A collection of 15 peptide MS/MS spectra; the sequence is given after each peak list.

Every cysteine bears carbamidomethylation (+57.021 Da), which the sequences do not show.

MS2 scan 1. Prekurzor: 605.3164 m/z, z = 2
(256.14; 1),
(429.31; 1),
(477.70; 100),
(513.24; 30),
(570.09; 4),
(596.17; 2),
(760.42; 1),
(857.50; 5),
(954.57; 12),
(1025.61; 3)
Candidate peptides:
* AIAPPPSESAGGR - very likely
Ion assignments: 477.70 is y10^2, 513.24 is y11^2, 954.57 is y10, 857.50 is y9, 570.09 is y12^2, 1025.61 is y11, 429.31 is y5-H2O, 760.42 is y8, 256.14 is b3

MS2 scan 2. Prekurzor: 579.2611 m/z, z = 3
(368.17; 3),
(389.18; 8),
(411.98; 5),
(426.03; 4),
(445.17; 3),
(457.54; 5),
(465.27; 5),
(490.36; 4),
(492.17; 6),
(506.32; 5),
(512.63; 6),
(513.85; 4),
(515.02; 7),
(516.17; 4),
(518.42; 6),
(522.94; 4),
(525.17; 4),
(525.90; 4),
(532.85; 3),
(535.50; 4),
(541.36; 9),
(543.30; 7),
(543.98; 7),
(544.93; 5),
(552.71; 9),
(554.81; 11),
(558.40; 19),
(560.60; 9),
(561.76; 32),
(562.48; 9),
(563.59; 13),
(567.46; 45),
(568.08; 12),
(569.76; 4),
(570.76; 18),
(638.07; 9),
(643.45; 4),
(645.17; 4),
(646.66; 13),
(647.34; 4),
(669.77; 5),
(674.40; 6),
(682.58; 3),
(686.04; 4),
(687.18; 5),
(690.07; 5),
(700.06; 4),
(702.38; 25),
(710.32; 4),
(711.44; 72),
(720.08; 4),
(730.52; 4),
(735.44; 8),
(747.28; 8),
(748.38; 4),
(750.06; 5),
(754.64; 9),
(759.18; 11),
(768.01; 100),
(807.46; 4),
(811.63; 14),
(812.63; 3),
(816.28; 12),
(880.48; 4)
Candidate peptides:
* NSLEEHFGSCGEITR - near certain
Ion assignments: 768.01 is y13^2, 711.44 is y12^2, 702.38 is y12-H2O^2, 811.63 is y14^2, 646.66 is y11^2, 541.36 is y14^3, 389.18 is y3, 735.44 is y6, 518.42 is y4, 710.32 is b6

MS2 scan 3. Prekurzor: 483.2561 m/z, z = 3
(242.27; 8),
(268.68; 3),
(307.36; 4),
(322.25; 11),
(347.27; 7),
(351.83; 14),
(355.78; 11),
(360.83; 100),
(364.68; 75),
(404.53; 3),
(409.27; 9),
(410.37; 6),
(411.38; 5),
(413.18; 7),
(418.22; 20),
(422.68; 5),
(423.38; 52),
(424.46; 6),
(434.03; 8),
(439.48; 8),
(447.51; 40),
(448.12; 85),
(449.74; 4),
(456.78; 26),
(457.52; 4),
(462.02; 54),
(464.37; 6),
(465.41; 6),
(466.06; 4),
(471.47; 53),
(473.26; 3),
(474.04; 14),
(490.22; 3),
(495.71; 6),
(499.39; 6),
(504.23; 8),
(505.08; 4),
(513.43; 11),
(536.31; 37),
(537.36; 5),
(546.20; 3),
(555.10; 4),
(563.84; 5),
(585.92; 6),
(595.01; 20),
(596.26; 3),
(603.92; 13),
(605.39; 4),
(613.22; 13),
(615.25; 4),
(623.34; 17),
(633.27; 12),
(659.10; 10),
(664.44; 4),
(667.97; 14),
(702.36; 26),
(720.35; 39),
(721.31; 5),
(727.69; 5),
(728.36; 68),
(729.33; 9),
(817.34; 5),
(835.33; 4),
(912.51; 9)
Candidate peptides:
* IKNEQDPSLTFR - near certain
Ion assignments: 360.83 is y6^2, 364.68 is b6^2, 728.36 is b6, 423.38 is y3, 720.35 is y6, 536.31 is y4, 456.78 is b8^2, 702.36 is y6-H2O, 595.01 is y10-H2O^2, 418.22 is y7^2, 623.34 is y5, 351.83 is y6-H2O^2, 667.97 is y11^2, 613.22 is b5, 603.92 is y10^2, 513.43 is b9^2, 322.25 is y2, 355.78 is b6-H2O^2, 729.33 is b6 isotope, 912.51 is b8, 409.27 is y7-H2O^2, 242.27 is b2, 413.18 is b7^2, 424.46 is y3 isotope, 721.31 is y6 isotope, 563.84 is b10^2, 537.36 is y4 isotope, 835.33 is y7, 605.39 is y5-H2O

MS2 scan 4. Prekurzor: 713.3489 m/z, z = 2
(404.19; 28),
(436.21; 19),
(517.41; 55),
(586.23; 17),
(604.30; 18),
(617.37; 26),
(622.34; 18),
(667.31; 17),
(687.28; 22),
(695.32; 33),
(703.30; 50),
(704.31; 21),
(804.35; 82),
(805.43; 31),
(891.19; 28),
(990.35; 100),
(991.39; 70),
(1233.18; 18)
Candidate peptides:
* SSGGFWTWLTGAR - very likely
Ion assignments: 990.35 is y8, 804.35 is y7, 991.39 is y8 isotope, 517.41 is y5, 703.30 is y6, 805.43 is y7 isotope, 404.19 is y4, 891.19 is b8-H2O, 617.37 is y11-H2O^2, 436.21 is b5, 604.30 is b6-H2O, 622.34 is b6

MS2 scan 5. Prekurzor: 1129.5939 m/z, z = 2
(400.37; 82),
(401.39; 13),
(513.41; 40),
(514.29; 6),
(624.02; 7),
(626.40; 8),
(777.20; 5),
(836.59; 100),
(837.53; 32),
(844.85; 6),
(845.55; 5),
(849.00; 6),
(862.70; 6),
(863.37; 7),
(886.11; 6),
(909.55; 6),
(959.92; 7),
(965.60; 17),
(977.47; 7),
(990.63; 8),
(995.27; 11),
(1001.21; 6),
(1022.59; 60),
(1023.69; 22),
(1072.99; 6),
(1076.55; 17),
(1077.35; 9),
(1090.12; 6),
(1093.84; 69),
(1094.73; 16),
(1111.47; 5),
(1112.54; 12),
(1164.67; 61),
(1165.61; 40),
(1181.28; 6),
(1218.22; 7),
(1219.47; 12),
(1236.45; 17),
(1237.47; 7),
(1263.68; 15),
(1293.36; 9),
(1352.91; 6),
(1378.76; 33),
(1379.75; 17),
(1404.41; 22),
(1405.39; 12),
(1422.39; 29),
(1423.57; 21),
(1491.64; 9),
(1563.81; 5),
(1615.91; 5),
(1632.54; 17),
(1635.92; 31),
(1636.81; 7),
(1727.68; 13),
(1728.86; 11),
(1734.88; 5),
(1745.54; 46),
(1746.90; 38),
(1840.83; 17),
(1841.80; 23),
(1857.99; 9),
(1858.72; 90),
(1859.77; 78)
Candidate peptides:
* FNDFVGSLDVAAGEPLLLPQR - near certain
Ion assignments: 836.59 is y7, 1858.72 is b18, 400.37 is y3, 1859.77 is b18 isotope, 1093.84 is y10, 1164.67 is y11, 1022.59 is y9, 513.41 is y4, 1378.76 is y13, 837.53 is y7 isotope, 1635.92 is y16, 1841.80 is b18-NH3, 1023.69 is y9 isotope, 1379.75 is y13 isotope, 1076.55 is b10-H2O or y10-NH3, 1236.45 is b12, 965.60 is y8, 1632.54 is b16, 1840.83 is b18-H2O, 1094.73 is y10 isotope, 1263.68 is y12, 401.39 is y3 isotope, 1727.68 is b17-H2O, 1219.47 is b12-NH3, 995.27 is b9, 1491.64 is y14 or a15, 626.40 is y5, 863.37 is b8-NH3, 1636.81 is y16 isotope, 977.47 is b9-H2O, 1237.47 is b12 isotope, 514.29 is y4 isotope, 1734.88 is y17, 1615.91 is b16-NH3

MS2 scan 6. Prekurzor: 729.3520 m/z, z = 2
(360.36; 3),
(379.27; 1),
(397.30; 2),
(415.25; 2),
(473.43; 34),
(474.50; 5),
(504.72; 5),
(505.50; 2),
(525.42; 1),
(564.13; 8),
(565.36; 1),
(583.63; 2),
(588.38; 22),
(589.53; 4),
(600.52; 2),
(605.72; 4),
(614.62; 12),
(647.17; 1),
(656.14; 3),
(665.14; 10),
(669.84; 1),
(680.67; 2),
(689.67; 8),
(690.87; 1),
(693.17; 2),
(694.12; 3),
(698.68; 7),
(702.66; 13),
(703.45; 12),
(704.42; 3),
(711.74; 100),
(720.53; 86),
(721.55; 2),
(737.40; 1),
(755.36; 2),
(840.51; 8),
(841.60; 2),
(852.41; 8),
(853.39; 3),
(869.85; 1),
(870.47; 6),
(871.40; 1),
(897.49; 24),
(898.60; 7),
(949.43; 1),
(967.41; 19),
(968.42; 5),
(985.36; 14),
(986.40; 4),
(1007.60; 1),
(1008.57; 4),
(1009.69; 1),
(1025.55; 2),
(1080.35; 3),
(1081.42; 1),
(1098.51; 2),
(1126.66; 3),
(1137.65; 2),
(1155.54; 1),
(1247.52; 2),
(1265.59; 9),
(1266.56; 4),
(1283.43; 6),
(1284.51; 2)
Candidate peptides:
* ETTTQGHDDLGKR - near certain
Ion assignments: 720.53 is parent-H2O^2, 473.43 is y4, 897.49 is y8, 588.38 is y5, 967.41 is b9-H2O, 985.36 is b9, 703.45 is y6, 614.62 is y11^2, 665.14 is y12^2, 1265.59 is b12-H2O, 852.41 is b8-H2O, 840.51 is y7, 898.60 is y8 isotope, 870.47 is b8, 474.50 is y4 isotope, 589.53 is y5 isotope, 986.40 is b9 isotope, 1008.57 is y9-NH3, 704.42 is y6 isotope, 360.36 is y3, 1126.66 is y10, 755.36 is b7, 1098.51 is b10, 1025.55 is y9, 841.60 is y7 isotope, 1009.69 is y9-NH3 isotope, 871.40 is b8 isotope, 1155.54 is b11

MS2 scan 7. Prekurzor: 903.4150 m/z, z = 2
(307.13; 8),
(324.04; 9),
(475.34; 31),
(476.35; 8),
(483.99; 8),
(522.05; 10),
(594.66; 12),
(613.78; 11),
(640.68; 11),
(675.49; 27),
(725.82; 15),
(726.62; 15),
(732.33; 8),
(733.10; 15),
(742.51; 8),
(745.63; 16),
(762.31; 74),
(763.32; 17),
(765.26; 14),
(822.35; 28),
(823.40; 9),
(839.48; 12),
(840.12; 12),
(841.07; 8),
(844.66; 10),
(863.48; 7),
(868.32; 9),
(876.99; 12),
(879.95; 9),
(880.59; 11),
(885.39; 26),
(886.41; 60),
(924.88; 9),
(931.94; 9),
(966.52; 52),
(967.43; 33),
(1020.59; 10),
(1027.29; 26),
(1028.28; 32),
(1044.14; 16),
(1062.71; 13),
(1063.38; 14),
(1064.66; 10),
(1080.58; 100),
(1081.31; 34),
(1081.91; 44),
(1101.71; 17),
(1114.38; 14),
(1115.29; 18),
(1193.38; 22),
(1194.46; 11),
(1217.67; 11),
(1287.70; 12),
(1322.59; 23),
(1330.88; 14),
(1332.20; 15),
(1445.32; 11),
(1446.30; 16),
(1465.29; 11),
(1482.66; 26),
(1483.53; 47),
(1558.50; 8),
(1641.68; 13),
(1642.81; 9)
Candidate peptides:
* YCCEINGFSSLNLTK - near certain
Ion assignments: 1080.58 is y10, 762.31 is y7, 966.52 is y9, 967.43 is y9 isotope, 475.34 is y4, 822.35 is b6-H2O or y14^2, 675.49 is y6, 1027.29 is b8-NH3, 1482.66 is y13, 1322.59 is y12, 1193.38 is y11, 763.32 is y7 isotope, 1044.14 is b8, 1114.38 is b9-NH3, 1641.68 is b14-H2O, 840.12 is b6, 1194.46 is y11 isotope, 324.04 is b2, 1558.50 is b13, 476.35 is y4 isotope, 483.99 is b3

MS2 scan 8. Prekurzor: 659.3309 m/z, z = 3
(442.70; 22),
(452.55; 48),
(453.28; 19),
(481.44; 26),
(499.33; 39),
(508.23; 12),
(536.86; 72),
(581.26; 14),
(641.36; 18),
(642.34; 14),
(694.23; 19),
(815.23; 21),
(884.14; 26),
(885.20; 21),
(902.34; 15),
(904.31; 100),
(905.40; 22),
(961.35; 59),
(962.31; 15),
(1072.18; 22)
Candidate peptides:
* CGIEEILSLGPLNEFER - very likely
Ion assignments: 904.31 is y7, 536.86 is b10^2, 961.35 is y8, 452.55 is y7^2, 499.33 is b9-H2O^2, 481.44 is y8^2, 905.40 is y7 isotope, 442.70 is b8-H2O^2, 815.23 is b7, 694.23 is y5, 962.31 is y8 isotope, 902.34 is b8, 581.26 is y10^2, 508.23 is b9^2

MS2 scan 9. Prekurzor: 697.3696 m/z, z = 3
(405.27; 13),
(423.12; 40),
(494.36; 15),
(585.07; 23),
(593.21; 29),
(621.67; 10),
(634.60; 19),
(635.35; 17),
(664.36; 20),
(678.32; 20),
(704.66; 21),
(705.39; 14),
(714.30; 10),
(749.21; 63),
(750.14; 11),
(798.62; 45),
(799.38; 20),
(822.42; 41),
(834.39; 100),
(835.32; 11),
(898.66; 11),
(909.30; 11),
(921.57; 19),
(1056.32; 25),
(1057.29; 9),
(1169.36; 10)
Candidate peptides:
* LIGQGNPNDFLVSAAVAEFK - very likely
Ion assignments: 834.39 is b17^2, 749.21 is b15^2, 798.62 is b16^2, 822.42 is y8, 423.12 is y3, 593.21 is y5, 1056.32 is b10, 585.07 is b11^2, 678.32 is b13^2, 664.36 is y6, 634.60 is b12^2, 921.57 is y9, 494.36 is y4, 405.27 is y3-H2O, 909.30 is b9, 1169.36 is b11, 714.30 is b14^2, 1057.29 is b10 isotope

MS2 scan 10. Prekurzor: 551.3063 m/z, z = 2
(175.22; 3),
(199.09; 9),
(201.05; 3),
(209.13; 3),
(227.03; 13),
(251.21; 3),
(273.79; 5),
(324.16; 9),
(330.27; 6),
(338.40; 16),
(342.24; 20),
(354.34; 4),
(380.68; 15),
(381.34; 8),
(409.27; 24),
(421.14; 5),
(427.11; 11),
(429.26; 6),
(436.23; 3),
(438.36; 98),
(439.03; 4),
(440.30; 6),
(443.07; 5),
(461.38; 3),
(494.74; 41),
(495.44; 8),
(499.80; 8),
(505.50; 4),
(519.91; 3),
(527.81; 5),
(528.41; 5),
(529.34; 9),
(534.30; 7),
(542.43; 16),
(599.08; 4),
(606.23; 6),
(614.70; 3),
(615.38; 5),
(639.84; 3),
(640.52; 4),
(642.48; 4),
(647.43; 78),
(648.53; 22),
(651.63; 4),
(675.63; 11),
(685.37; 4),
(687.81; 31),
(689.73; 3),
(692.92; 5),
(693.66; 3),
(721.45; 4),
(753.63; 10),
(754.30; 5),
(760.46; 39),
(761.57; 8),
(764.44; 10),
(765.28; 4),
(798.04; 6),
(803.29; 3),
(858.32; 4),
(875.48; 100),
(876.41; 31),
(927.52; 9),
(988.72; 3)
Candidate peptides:
* ILDITHAYR - near certain
Ion assignments: 875.48 is y7, 438.36 is y7^2, 647.43 is y5, 494.74 is y8^2, 760.46 is y6, 876.41 is y7 isotope, 409.27 is y3, 648.53 is y5 isotope, 342.24 is b3, 338.40 is y2 or b6-H2O^2, 542.43 is parent-H2O^2, 380.68 is y6^2, 764.44 is b7, 529.34 is y4-NH3, 199.09 is a2, 324.16 is b3-H2O or y5^2, 927.52 is b8, 761.57 is y6 isotope, 273.79 is y4^2, 765.28 is b7 isotope, 175.22 is y1, 209.13 is b2-H2O

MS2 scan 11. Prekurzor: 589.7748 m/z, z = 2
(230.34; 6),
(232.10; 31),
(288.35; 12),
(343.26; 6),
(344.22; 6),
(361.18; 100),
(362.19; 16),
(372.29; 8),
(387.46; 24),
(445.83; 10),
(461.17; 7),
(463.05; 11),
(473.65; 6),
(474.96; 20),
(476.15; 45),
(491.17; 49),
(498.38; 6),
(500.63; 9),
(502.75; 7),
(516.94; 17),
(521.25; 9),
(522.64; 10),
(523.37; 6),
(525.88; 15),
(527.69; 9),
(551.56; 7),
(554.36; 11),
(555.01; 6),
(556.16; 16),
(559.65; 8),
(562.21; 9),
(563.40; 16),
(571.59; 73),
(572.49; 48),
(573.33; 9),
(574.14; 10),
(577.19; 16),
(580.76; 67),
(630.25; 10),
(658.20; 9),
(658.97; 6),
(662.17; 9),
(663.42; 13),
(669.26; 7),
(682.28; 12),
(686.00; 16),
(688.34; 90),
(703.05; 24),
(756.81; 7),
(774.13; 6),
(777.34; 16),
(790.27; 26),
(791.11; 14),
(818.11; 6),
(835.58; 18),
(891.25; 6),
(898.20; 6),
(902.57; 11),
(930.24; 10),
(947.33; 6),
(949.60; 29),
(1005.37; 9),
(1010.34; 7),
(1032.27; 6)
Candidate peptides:
* DNNFVLDEGR - near certain
Ion assignments: 361.18 is y3, 688.34 is y6, 580.76 is parent-H2O^2, 491.17 is b4, 476.15 is y4, 232.10 is y2, 949.60 is y8, 362.19 is y3 isotope, 562.21 is a5, 947.33 is b8, 523.37 is y9-H2O^2

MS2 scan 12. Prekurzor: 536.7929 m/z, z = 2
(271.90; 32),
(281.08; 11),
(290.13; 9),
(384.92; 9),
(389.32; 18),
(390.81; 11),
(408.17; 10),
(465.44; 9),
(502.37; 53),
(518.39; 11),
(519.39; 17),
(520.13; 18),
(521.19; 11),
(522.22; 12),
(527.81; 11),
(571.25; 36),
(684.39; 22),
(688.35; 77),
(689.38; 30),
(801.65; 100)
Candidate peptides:
* DGVLWLVDR - near certain
Ion assignments: 801.65 is y6, 688.35 is y5, 502.37 is y4, 571.25 is b5, 271.90 is b3, 689.38 is y5 isotope, 684.39 is b6, 389.32 is y3, 527.81 is parent-H2O^2, 290.13 is y2

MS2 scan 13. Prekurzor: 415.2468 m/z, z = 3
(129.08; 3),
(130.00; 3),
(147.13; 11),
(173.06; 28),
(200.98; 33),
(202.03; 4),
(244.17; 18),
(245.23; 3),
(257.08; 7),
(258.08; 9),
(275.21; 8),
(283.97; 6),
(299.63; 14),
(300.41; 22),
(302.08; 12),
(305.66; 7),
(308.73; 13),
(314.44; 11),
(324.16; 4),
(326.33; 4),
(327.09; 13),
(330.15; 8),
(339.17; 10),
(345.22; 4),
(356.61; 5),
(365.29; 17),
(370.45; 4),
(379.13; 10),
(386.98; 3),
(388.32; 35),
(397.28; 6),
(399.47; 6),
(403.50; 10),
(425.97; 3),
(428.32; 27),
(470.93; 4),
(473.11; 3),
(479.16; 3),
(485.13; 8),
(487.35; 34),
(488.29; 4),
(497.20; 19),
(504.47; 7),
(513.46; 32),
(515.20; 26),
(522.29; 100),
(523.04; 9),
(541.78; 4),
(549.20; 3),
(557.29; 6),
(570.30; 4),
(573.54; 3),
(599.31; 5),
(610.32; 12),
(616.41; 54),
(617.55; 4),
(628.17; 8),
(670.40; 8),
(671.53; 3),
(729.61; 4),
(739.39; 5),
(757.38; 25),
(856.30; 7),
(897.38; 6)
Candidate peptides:
* SIVGASLEVIQK - near certain
Ion assignments: 522.29 is y10^2, 616.41 is y5, 388.32 is y3, 487.35 is y4, 200.98 is b2, 513.46 is y10-H2O^2, 173.06 is a2, 428.32 is b5, 515.20 is b6, 757.38 is b8, 244.17 is y4^2, 365.29 is y6^2, 308.73 is y5^2, 147.13 is y1, 379.13 is b8^2, 339.17 is b4-H2O, 258.08 is b6^2 or y2-NH3, 275.21 is y2, 739.39 is b8-H2O, 729.61 is y6, 488.29 is y4 isotope, 617.55 is y5 isotope

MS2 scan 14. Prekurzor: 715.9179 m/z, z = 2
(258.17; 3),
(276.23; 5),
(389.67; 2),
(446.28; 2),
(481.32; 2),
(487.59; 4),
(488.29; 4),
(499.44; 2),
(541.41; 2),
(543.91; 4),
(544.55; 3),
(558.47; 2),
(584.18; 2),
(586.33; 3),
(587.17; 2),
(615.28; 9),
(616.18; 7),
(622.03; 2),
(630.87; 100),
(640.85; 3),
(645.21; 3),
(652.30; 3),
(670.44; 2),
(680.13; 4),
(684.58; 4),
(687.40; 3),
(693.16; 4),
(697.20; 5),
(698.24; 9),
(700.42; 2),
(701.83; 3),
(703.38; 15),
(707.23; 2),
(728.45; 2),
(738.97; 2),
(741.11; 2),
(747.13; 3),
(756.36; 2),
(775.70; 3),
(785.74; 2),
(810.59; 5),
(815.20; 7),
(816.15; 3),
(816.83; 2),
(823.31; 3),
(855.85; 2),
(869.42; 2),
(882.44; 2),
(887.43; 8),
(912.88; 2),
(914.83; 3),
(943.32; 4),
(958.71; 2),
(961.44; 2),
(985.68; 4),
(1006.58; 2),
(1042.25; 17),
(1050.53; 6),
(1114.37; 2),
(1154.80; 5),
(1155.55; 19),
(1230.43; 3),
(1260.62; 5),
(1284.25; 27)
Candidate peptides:
* GIPIYAISQVLEK - near certain
Ion assignments: 630.87 is y11^2, 1155.55 is b11, 1042.25 is b10, 703.38 is y6, 615.28 is b6, 887.43 is y8, 815.20 is b8, 1050.53 is y9, 276.23 is y2, 1260.62 is y11, 488.29 is y4, 943.32 is b9, 258.17 is y2-H2O, 687.40 is y12^2, 816.15 is b8 isotope, 700.42 is a7, 728.45 is b7

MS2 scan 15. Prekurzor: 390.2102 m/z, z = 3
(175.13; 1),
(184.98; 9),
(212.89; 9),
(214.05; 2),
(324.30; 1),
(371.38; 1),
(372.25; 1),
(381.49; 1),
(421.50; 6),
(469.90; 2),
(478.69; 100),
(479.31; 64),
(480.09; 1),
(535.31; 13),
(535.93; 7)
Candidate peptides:
* VIDGHQLVCK - very likely
Ion assignments: 478.69 is y8^2, 535.31 is y9^2, 184.98 is a2, 212.89 is b2, 421.50 is y7^2, 469.90 is y8-H2O^2

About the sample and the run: The origin of the sample is Oryza sativa. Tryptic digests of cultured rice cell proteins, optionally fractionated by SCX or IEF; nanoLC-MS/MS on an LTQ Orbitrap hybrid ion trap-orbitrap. Proteins were subjected to digestion with trypsin. Measured on LTQ Orbitrap. Fragment masses are of low resolution, good to about 0.5 m/z.